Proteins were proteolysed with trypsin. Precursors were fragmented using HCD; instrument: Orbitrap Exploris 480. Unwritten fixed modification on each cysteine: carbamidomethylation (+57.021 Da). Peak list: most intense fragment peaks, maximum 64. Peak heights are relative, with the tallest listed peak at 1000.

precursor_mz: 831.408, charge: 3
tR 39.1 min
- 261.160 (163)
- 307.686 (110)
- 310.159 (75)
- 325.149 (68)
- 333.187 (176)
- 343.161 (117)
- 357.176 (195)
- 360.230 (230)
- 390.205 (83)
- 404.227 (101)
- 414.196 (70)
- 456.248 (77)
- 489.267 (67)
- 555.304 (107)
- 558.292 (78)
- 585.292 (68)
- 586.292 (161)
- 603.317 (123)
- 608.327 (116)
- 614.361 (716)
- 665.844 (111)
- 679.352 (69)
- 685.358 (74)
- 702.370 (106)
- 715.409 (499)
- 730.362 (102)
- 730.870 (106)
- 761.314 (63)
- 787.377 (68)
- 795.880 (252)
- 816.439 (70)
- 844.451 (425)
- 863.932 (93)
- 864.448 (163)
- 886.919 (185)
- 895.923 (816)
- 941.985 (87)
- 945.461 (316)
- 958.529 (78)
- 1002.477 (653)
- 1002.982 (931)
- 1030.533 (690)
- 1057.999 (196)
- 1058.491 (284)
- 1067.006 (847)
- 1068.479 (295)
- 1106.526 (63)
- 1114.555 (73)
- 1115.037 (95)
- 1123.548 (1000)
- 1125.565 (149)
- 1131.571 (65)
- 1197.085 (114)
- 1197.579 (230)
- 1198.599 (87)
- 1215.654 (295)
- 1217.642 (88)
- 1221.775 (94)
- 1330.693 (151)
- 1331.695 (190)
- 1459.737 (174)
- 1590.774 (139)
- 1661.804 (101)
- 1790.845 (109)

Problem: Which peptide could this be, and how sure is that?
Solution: VFLENVEAMEDGKWETPLASAR
Estimated confidence: almost certain

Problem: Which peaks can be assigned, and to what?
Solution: 261.16 -> int FL, 307.69 -> y6 2+, 333.19 -> y3, 343.16 -> int ENV, 357.18 -> int LEN, 360.23 -> b3, 390.21 -> int FLE, 404.23 -> y4, 456.25 -> int LENV, 489.27 -> b4, 585.29 -> b5-H2O, 586.29 -> b5-NH3, 603.32 -> b5, 608.33 -> y11 2+, 614.36 -> y6, 665.84 -> y12 2+, 685.36 -> b6-NH3, 702.37 -> b6, 715.41 -> y7, 730.36 -> y13 2+, 730.87 -> y13 2+ iso1, 787.38 -> y14-NH3 2+, 795.88 -> y14 2+, 844.45 -> y8, 886.92 -> y16-H2O 2+, 895.92 -> y16 2+, 945.46 -> y17 2+, 1002.48 -> y18 2+, 1002.98 -> y18 2+ iso1, 1030.53 -> y9, 1058.00 -> y19-H2O 2+, 1058.49 -> y19-NH3 2+, 1067.01 -> y19 2+, 1114.56 -> y20-H2O 2+, 1115.04 -> b20-H2O 2+, 1123.55 -> y20 2+, 1197.09 -> y21 2+, 1197.58 -> y21 2+ iso1, 1198.60 -> y11-NH3, 1215.65 -> y11, 1330.69 -> y12, 1331.70 -> y12 iso1, 1459.74 -> y13, 1590.77 -> y14, 1661.80 -> y15, 1790.85 -> y16

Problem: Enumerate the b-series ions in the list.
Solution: b3, b4, b5 and b6.

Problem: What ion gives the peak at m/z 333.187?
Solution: m/z: 333.187 | Ion: y3 | Description: the last 3 residues (SAR), charge 1+

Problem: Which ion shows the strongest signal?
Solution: The annotation at m/z 1123.548 is y20 2+, which stands for the last 20 residues (LENVEAMEDGKWETPLASAR), charge 2+.